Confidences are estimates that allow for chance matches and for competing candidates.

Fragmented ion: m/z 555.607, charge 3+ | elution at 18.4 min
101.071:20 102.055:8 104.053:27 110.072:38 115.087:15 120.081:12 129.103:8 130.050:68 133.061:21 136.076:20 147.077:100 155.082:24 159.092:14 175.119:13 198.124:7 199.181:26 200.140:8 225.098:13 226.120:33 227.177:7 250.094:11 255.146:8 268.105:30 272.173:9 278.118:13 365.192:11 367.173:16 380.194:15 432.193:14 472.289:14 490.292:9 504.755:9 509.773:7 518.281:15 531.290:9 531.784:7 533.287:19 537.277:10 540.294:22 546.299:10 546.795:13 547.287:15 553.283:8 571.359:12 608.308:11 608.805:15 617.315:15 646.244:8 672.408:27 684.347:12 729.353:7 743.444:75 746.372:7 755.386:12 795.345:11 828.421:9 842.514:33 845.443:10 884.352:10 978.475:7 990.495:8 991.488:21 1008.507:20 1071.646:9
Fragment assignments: y1 at 147.077 | y1-NH3 at 130.050 | imm. H at 110.072 | int. PQ at 226.120 | imm. M at 104.053 | int. PG at 155.082 | b8-NH3 at 991.488 | imm. Y at 136.076 | a1 at 101.071 | b8 at 1008.507 | b10-NH3++ at 608.805 | b10++ at 617.315 | int. PQPG at 380.194 | y4 at 432.193 | y2 at 278.118 | imm. F at 120.081 | b3 at 365.192 | b10-H2O++ at 608.308 | b7 at 845.443 | b8++ at 504.755 | b7-NH3 at 828.421 | b8-H2O at 990.495 | a2 at 200.140 | b9++ at 553.283 | int. PQ-CO at 198.124 | b6-NH3 at 729.353 | b6 at 746.372
Call: QVHPFHVYPQPGMQ
Match probability: 99%
Other possibilities: none close
Modifications: none
Calculated mass: 1663.7929 Da
Share of listed intensity explained: 49%
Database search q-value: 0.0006
Species: Homo sapiens
Precursor neutral mass: 1663.799 Da
Order not fixed by the main ion series: Q1-H3, P4-H6, P11-G12

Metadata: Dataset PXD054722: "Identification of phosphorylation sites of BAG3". The sample was prepared from Homo sapiens. Sample details: strain: HEK293; material: cells; genotype: BAG3-FLAG + CaMKIIδ(D-S)-Myc overexpression; extract: anti-FLAG immunoprecipitate, BAG3 gel band, trypsin digest. The digesting enzyme was trypsin. Precursors were fragmented using HCD; instrument: Q Exactive.